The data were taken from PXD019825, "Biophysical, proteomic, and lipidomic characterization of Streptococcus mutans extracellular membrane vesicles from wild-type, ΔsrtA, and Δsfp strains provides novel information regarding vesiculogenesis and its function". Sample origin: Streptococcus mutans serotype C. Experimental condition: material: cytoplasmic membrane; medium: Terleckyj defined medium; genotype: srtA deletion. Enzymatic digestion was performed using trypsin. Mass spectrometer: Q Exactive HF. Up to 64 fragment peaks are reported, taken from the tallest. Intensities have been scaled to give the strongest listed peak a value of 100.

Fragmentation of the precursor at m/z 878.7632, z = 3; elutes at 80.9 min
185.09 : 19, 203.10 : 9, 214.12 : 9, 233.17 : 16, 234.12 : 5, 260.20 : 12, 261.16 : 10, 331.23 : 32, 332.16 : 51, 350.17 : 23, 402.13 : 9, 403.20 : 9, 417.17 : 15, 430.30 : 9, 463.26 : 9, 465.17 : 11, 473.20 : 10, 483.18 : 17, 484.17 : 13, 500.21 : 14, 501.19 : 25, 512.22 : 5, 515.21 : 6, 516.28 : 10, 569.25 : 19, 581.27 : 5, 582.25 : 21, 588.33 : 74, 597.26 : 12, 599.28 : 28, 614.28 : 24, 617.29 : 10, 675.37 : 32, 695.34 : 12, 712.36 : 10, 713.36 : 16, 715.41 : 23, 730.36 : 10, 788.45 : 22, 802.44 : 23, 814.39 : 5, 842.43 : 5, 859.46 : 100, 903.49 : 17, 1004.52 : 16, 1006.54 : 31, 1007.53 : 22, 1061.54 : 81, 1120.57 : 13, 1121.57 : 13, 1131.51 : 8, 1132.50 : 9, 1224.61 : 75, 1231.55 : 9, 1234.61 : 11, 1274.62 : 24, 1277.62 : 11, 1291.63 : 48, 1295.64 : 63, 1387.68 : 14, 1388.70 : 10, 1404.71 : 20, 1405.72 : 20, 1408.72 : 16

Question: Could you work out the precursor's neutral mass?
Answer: That works out to 2633.268 Da: (m/z − 1.00728) × 3.

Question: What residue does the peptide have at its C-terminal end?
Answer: K (lysine).

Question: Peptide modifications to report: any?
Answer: No, none.

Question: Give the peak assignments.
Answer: 260.20 y(2) | 331.23 y(3) | 430.30 y(4) | 715.41 y(7) | 802.44 y(8) | 859.46 y(9) | 1006.54 y(10) | 1120.57 y(11) | 1234.61 y(12) | 1291.63 y(13) | 1404.71 y(14) | 417.17 b(5) | 617.29 b(7) | 730.36 b(8) | 1131.51 b(12) | 842.43 y(9)-NH3 | 1274.62 y(13)-NH3 | 1387.68 y(14)-NH3 | 500.21 b(6)-H2O | 501.19 b(6)-NH3 | 599.28 b(7)-H2O | 712.36 b(8)-H2O | 713.36 b(8)-NH3 | 402.13 internal GDDN | 1121.57 y(11) isotope | 1405.72 y(14) isotope

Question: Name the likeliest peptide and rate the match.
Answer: GSSNATVLGDDNVIGNNFGSGNNVAIK 99%
Another precursor seems to contribute: TTFIAYGTDLSPSGLSK (2+), giving 203.10 b(2) | 350.17 b(3) | 463.26 b(4) | 588.33 y(6) | 675.37 y(7) | 788.45 y(8) | 1004.52 y(10) | 1061.54 y(11) | 1224.61 y(12) | 1295.64 y(13)